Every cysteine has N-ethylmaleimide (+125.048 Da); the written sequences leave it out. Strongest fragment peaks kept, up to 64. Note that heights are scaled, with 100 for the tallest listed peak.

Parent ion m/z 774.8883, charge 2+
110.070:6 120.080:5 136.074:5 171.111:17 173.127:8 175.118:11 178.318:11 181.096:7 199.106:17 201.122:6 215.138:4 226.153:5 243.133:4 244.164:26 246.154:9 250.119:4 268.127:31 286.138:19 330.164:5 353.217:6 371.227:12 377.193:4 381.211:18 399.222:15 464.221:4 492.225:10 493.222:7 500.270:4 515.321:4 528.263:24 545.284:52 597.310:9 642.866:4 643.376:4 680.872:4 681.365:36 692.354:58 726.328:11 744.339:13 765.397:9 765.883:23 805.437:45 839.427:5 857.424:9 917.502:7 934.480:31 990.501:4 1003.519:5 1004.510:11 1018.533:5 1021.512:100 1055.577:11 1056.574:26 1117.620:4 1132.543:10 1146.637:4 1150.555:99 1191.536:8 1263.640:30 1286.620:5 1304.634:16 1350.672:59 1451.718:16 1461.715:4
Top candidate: PTSIESEIFPAMAR
Confidence: 99%
Chemical formula: C68H109N17O22S
Share of listed intensity explained: 74%
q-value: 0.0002
Stretches of unproven order: P10-A11
Peak assignments: 1021.51 [y9]; 1150.56 [y10]; 1350.67 [y12]; 692.35 [y6]; 545.28 [y5]; 805.44 [y7]; 268.13 [b3-H2O]; 934.48 [y8]; 1263.64 [y11]; 528.26 [b5]; 765.88 [parent-H2O 2+]; 286.14 [b3]; 381.21 [b4-H2O]; 171.11 [a2]; 199.11 [b2]; 1451.72 [y13]; 399.22 [b4]; 744.34 [b7]; 371.23 [a4]; 726.33 [b7-H2O]; 175.12 [y1]; 1132.54 [y10-H2O]; 857.42 [b8]; 246.15 [y2]; 173.13 [internal-SI-CO]; 181.10 [b2-H2O]; 201.12 [internal-SI]; 120.08 [immonium F]; 330.16 [internal-SIE]; 500.27 [a5]; 215.14 [internal-IE-CO]; 243.13 [internal-IE]; 377.19 [y3]

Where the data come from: Species in the dataset: Yarrowia lipolytica and Rhodotorula toruloides. Experimental condition: strain: IFO0880; material: cells; method: label-free data-dependent acquisition, Orbitrap Fusion Lumos. The proteins had been digested by trypsin. Precursor fragmentation: HCD.